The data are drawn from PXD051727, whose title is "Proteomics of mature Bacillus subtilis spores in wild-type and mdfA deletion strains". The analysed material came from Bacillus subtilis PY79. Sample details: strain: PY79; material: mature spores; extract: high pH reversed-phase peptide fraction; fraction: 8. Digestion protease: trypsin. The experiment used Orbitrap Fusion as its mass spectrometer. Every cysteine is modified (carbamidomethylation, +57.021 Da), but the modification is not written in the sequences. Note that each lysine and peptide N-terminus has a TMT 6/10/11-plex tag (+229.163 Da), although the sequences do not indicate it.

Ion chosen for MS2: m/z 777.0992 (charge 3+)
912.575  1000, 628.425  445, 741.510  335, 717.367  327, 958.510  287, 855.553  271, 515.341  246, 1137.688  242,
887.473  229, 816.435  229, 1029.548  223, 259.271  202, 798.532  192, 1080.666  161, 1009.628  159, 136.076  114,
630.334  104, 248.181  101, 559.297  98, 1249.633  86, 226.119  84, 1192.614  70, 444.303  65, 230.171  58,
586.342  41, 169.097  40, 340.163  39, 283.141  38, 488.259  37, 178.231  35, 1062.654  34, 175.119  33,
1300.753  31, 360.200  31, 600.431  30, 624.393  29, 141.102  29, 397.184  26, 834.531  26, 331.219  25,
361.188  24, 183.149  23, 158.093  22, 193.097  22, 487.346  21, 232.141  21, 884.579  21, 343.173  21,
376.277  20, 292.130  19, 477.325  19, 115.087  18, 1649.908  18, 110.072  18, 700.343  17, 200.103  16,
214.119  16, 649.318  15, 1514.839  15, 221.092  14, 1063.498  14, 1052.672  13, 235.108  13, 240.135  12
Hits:
  TLAIIGGGPAGYAAAVSAAQQGR | 0.99
Modifications: only the fixed ones; Chemical formula: C99[13C]4H170N29[15N]O31; Precursor error: +0.2 ppm; Intensity explained: 89%; Protein's organism: Bacillus subtilis
Ion assignments:
- 136.076: Y immonium
- 141.102: int(PA-CO)
- 158.093: y1-NH3
- 169.097: int(PA)
- 175.119: y1
- 193.097: int(GY-CO)
- 200.103: int(AQ)
- 214.119: int(AAA)
- 221.092: int(GY)
- 226.119: int(GPA)
- 230.171: intact tag
- 232.141: y2
- 235.108: int(YA)
- 283.141: int(GGPA)
- 292.130: int(AGY)
- 331.219: b1
- 343.173: y3-NH3
- 360.200: y3
- 444.303: b2
- 487.346: a3
- 488.259: y4
- 515.341: b3
- 559.297: y5
- 600.431: a4
- 628.425: b4
- 630.334: y6
- 700.343: y7-NH3
- 717.367: y7
- 741.510: b5
- 798.532: b6
- 816.435: y8
- 855.553: b7
- 884.579: a8
- 887.473: y9
- 912.575: b8
- 958.510: y10
- 1009.628: b9
- 1029.548: y11
- 1052.672: a10
- 1062.654: b10-H2O
- 1080.666: b10
- 1137.688: b11
- 1192.614: y12
- 1249.633: y13
- 1300.753: b12